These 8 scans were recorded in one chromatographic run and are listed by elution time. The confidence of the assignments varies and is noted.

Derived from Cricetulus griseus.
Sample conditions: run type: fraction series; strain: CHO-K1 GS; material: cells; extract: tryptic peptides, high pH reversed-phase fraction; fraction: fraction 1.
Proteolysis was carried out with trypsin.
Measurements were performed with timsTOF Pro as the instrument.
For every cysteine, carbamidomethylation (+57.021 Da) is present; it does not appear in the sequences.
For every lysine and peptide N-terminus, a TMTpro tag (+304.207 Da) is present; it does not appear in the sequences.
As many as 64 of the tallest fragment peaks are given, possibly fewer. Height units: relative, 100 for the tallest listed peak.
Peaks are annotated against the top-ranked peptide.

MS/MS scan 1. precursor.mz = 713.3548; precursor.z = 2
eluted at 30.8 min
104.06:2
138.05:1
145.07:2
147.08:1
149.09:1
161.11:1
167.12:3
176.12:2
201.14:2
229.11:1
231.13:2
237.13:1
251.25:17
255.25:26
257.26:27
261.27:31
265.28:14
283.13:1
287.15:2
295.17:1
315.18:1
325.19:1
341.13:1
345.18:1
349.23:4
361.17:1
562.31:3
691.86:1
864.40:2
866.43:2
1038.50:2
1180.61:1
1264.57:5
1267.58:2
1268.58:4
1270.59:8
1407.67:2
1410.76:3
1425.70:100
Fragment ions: 562.31 [b2], 864.40 [y8], 1425.70 [precursor]
Candidates, best first:
1. QEMQSAGSQR, 0.30

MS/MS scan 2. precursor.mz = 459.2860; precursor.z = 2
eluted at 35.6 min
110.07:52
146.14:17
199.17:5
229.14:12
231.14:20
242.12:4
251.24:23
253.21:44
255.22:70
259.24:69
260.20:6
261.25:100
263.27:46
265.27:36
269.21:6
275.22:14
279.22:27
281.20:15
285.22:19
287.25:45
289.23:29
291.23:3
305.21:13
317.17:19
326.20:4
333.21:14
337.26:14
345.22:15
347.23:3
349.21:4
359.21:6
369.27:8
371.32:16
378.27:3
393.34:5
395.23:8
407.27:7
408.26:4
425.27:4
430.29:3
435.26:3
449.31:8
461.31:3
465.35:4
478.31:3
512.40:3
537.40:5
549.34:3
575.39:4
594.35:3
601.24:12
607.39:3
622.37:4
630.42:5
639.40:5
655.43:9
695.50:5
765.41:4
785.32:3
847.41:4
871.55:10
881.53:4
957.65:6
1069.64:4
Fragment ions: none made
Candidates, best first: no peptide assigned

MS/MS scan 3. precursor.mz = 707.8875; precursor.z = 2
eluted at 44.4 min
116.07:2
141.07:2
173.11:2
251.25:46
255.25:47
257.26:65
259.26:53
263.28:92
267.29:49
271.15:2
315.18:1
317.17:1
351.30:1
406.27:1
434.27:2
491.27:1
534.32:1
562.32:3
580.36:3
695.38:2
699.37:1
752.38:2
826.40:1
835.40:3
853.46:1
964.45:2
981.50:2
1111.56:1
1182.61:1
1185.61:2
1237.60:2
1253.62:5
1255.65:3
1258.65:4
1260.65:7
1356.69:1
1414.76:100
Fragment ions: 406.27 [a1], 434.27 [b1], 534.32 [a2], 562.32 [b2], 580.36 [y2], 699.37 [precursor-NH3++], 835.40 [b5], 853.46 [y5], 964.45 [b6], 981.50 [y6], 1414.76 [precursor]
Candidates, best first:
1. EQSEGEK, 0.45

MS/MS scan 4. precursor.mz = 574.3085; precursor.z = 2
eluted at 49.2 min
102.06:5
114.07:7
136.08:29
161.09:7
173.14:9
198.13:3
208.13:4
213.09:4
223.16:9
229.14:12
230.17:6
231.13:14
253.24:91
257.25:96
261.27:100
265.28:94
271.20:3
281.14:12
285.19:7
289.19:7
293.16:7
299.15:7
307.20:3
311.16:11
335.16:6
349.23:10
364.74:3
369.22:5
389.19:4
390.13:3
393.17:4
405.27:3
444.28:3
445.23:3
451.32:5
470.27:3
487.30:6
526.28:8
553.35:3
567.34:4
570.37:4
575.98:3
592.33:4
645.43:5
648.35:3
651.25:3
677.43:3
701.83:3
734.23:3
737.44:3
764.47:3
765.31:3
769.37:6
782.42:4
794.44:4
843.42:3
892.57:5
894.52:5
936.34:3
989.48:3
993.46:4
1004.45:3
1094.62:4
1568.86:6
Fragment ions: none made
Candidates, best first: no peptide assigned

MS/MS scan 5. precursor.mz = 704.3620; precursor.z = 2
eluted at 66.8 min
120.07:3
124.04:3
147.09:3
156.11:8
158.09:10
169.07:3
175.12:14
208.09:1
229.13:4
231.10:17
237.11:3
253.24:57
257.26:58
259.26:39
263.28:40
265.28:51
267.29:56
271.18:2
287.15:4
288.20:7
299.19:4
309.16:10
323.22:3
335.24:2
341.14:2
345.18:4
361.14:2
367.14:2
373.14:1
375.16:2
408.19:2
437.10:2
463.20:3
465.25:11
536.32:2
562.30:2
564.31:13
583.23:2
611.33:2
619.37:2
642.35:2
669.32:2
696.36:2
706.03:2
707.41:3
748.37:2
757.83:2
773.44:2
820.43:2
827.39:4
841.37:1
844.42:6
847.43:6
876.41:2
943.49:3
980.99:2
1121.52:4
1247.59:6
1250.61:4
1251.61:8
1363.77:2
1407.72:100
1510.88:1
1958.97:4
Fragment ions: 158.09 [y1-NH3], 175.12 [y1], 288.20 [y2], 465.25 [b1], 536.32 [a2], 564.31 [b2], 827.39 [y8-NH3], 844.42 [y8], 847.43 [b5], 943.49 [y9], 1407.72 [precursor]
Candidates, best first:
1. CVPGETGDLR, 0.70

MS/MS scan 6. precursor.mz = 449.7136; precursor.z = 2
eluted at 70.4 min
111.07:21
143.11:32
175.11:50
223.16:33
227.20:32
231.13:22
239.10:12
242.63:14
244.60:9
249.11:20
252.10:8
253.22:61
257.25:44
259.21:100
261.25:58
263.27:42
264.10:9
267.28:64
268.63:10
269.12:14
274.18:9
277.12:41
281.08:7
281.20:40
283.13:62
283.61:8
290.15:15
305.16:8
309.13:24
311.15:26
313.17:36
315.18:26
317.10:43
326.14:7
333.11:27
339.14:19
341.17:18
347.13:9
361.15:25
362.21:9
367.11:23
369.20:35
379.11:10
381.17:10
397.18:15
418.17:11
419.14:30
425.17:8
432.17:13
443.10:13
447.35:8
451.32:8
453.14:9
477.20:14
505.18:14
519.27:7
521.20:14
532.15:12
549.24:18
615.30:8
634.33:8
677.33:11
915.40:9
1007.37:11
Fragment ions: none made
Candidates, best first: none found

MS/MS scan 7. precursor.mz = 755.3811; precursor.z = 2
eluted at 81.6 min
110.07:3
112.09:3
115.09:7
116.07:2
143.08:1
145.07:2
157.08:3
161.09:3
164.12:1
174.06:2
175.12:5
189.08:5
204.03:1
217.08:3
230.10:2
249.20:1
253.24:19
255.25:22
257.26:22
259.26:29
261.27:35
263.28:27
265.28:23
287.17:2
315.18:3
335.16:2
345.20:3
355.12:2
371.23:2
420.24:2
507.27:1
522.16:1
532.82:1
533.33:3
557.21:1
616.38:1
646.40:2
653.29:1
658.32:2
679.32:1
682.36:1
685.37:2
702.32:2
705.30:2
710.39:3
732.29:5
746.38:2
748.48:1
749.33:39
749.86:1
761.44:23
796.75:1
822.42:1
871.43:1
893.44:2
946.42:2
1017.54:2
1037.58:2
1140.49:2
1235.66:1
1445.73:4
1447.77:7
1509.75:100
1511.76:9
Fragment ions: 112.09 [immonium R-NH3], 175.12 [y1], 420.24 [b1], 533.33 [b2], 646.40 [b3], 732.29 [y6-NH3], 746.38 [precursor-H2O++], 749.33 [y6], 761.44 [b4], 1509.75 [precursor]
Candidates, best first:
1. DLIDPCTSER, 0.50

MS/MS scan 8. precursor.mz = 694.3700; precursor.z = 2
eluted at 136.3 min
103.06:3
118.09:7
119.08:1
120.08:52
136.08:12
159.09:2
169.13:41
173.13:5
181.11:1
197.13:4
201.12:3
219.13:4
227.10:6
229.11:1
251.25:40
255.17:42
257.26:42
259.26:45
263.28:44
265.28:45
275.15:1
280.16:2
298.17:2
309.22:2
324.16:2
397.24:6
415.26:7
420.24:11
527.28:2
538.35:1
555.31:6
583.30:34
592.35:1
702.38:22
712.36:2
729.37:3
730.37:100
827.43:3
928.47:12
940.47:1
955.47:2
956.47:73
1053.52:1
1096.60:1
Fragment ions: none made
Candidates, best first: no confident match